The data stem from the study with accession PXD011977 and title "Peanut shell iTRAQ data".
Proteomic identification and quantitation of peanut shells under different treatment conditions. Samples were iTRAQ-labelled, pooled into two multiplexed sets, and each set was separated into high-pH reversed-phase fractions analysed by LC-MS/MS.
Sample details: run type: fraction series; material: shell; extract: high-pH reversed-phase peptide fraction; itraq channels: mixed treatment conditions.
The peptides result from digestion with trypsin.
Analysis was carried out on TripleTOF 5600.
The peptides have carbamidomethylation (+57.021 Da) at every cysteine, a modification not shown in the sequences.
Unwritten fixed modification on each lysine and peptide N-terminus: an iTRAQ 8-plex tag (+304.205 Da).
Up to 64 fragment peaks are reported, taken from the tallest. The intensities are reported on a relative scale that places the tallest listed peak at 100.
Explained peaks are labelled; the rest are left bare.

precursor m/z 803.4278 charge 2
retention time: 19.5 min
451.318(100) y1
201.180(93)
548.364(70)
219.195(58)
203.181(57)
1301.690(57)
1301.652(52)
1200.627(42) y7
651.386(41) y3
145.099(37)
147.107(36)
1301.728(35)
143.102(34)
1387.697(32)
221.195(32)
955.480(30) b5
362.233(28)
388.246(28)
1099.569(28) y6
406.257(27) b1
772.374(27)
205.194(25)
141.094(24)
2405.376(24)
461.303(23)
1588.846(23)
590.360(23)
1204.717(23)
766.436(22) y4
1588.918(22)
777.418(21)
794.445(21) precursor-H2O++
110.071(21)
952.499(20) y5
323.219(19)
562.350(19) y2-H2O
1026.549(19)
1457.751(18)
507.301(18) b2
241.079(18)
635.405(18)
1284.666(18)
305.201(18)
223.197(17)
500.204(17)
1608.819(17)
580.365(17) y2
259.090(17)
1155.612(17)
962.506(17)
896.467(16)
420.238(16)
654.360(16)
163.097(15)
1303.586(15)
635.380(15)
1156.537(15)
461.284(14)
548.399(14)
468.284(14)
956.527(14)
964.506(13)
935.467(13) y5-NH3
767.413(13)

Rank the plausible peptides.
TTFWDAEK 99%

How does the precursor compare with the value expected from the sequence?
Calculation gives m/z 803.4403, hence an error of -15.5 ppm.